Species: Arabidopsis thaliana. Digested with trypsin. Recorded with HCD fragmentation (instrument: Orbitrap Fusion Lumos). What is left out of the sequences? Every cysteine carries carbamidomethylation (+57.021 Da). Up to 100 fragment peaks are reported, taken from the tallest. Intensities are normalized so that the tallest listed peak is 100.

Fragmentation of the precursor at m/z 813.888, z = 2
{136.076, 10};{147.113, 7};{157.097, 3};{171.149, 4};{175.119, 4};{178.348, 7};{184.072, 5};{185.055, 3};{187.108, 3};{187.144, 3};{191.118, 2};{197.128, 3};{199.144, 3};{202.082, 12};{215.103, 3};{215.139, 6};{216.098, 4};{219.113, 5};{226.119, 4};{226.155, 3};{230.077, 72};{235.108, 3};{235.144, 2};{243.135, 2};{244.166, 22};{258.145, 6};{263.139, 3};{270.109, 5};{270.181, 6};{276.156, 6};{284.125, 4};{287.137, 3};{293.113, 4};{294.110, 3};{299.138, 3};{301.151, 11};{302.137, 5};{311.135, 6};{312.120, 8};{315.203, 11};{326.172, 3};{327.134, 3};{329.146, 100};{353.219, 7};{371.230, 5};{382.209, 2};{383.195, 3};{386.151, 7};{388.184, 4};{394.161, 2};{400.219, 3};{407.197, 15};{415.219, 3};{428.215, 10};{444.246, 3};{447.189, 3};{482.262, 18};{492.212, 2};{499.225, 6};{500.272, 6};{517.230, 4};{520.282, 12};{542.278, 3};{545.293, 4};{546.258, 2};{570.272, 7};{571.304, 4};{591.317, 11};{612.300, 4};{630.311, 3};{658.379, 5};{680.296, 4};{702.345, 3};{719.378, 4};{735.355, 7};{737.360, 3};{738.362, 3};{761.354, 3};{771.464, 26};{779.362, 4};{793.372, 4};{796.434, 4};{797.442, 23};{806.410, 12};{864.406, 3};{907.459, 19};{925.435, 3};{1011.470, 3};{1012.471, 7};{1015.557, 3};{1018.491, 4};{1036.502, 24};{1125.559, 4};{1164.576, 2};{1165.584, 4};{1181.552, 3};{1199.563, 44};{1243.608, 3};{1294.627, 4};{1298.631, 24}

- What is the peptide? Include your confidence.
  1) NDVVYETSQALMEK (near certain)

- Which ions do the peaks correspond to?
  136.076 is imm Y; 147.113 is y1; 171.149 is int. VV-CO; 187.108 is int. DV-CO; 199.144 is int. VV; 202.082 is a2; 215.103 is int. DV; 216.098 is int. SQ; 230.077 is b2; 235.144 is int. VY-CO; 258.145 is y2-H2O; 263.139 is int. VY; 276.156 is y2; 287.137 is int. SQA; 293.113 is int. YE; 301.151 is a3; 311.135 is b3-H2O; 312.120 is b3-NH3; 329.146 is b3; 388.184 is int. TSQA; 394.161 is int. YET; 400.219 is a4; 407.197 is y3; 428.215 is b4; 520.282 is y4; 591.317 is y5; 702.345 is y6-NH3; 719.378 is y6; 806.410 is y7; 907.459 is y8; 1018.491 is y9-H2O; 1036.502 is y9; 1181.552 is y10-H2O; 1199.563 is y10; 1298.631 is y11

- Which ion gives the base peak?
  m/z 329.146 is labelled b3, which refers to the first 3 residues (NDV), charge 1+.

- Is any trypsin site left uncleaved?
  Count: 0.

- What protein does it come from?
  Adenine nucleotide alpha hydrolases-like superfamily protein (RD2, Q94II5), residues 87 to 100; number of other genes with the same peptide: 1.

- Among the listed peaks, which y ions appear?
  y1, y2, y3, y4, y5, y6, y7, y8, y9, y10 and y11.